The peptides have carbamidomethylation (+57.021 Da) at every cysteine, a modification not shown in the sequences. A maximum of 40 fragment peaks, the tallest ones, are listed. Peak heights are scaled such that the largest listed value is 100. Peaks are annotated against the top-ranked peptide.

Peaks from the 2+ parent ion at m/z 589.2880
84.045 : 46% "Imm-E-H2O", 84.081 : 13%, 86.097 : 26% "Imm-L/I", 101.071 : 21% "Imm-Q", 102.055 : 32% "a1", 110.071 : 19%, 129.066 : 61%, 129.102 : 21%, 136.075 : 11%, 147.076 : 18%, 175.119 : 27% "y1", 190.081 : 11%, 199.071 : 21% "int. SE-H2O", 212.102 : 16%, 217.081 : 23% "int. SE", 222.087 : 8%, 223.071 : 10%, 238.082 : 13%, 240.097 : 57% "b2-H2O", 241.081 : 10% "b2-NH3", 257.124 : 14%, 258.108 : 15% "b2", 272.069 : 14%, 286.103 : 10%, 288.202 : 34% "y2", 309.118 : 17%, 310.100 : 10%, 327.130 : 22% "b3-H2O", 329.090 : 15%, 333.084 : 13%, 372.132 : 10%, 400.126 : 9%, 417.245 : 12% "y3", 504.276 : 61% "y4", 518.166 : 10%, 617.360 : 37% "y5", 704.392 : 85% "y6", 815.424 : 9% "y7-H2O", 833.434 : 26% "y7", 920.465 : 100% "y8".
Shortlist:
1. EQSESLSELR (confidence 0.99)
Molecular formula: C47H80N14O21; Monoisotopic mass: 1176.5622 Da; Mass error: -0.7 ppm; Explained intensity: 67%; Bonds covered: 8 of 9; Protein: Microtubule cross-linking factor 3 (Mtcl3, Q6NZL0); Location: 635-644; Stretches of unproven order: E1-Q2

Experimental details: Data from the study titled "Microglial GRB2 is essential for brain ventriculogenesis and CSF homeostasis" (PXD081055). Sample source (organism): Mus musculus. Enzyme: trypsin. Mass spectrometer Q Exactive Plus, fragmentation HCD.